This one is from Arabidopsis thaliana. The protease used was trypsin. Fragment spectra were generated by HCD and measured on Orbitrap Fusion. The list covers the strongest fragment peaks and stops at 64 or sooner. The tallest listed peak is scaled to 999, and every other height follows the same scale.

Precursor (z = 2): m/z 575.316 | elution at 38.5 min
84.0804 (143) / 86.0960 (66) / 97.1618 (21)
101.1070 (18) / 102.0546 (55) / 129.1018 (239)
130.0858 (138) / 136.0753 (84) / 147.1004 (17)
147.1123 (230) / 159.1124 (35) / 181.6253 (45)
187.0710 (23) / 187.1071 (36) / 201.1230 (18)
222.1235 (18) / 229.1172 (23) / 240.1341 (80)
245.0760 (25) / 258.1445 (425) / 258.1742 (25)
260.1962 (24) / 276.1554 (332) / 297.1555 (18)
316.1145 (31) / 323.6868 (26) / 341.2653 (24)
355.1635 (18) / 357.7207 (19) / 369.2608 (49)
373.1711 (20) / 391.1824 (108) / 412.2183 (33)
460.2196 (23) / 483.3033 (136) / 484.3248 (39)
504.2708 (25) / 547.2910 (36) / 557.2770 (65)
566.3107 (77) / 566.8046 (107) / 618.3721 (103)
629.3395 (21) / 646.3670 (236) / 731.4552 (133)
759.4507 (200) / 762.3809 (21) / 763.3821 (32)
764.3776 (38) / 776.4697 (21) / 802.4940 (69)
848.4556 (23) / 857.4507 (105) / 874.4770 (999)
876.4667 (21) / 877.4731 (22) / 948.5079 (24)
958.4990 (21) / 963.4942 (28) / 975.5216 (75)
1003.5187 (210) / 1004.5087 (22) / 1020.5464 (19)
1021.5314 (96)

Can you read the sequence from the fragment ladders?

The precursor, m/z 575.316 with charge state 2+, has neutral mass 1148.617 Da.

y series, read from the C-terminus, beginning at water plus a proton (19.018):
y1 147.1123: +128.0945 = K
y2 276.1554: +129.0431 = E
y3 391.1824: +115.0270 = D
y4 504.2708: +113.0884 = L/I
End of the y ladder to MH+: 645.35 = a stretch that the mass alone does not identify

b fragments, read from the N-terminus, starting with one proton (1.007):
b? 369.2608: +368.2535 = a stretch that the mass alone does not identify
b? 483.3033: +114.0425 = N
b? 646.3670: +163.0637 = Y
b? 759.4507: +113.0837 = L/I
b? 874.4770: +115.0263 = D
b? 1003.5187: +129.0417 = E
From the final b ion to the full peptide (MH+, water subtracted): 128.10 = K

Sequence with mass gaps: (368.2535 Da)NYLDEK. L stands for leucine or isoleucine, which have the same mass.

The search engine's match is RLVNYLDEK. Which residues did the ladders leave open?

368.2535 = RLV (calculated 368.254)
The peptide's calculated mass is 1148.619 Da.

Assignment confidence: 99%
Labelled peaks: 874.48 is b7; 258.14 is y2-H2O; 276.16 is y2; 129.10 is y1-H2O; 646.37 is b5; 147.11 is y1; 1003.52 is b8; 759.45 is b6; 84.08 is Imm-K-NH3; 130.09 is y1-NH3; 483.30 is b4; 731.46 is a6; 391.18 is y3; 566.80 is precursor-NH3 2+; 857.45 is b7-NH3; 618.37 is a5; 136.08 is Imm-Y; 566.31 is precursor-H2O 2+; 975.52 is y8-H2O; 86.10 is Imm-L/I; 102.05 is Imm-E; 369.26 is b3; 323.69 is b5 2+; 504.27 is y4; 245.08 is int DE; 341.27 is a3; 229.12 is int LD; 629.34 is b5-NH3; 373.17 is y3-H2O; 101.11 is Imm-K; 201.12 is int LD-CO